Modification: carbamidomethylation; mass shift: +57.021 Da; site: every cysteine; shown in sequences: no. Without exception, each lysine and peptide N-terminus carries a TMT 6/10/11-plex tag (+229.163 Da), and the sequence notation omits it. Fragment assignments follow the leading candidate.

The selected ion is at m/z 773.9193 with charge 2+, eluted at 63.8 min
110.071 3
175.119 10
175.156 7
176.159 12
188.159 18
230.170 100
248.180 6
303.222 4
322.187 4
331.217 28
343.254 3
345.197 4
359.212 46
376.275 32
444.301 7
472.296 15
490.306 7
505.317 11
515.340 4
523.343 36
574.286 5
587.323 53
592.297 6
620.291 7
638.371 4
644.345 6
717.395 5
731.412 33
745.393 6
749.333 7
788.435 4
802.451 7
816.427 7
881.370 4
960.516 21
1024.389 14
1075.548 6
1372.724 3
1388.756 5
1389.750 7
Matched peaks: {"376.275": "y1 +K", "505.317": "y2 +E", "731.412": "y4 +PE", "802.451": "y5 +A", "960.516": "y7 +GT", "1075.548": "y8 +N[+0.9840]", "359.212": "b1 +E", "472.296": "b2 +L", "587.323": "b3 +N[+0.9840]", "644.345": "b4 +G", "745.393": "b5 +T", "816.427": "b6 +A", "331.217": "a1", "444.301": "a2", "717.395": "a5", "788.435": "a6", "230.170": "whole tag"}
Match: ELN[+0.9840]GTAPEEK, probability 0.99
PTMs: deamidation on N3
Elemental formula: C61[13C]8H113N13[15N]2O24
Error: -3.3 ppm
Explained intensity: 68%
Bonds covered: 8 of 9
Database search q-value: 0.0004
Taxon: Homo sapiens
Measured neutral mass: 1545.824 Da
Order not fixed by the main ion series: P7-E8

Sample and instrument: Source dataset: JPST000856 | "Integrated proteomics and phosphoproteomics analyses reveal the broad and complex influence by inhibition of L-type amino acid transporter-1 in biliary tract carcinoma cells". Organism of origin: Homo sapiens. The digest was prepared with trypsin. Instrument used: Q Exactive.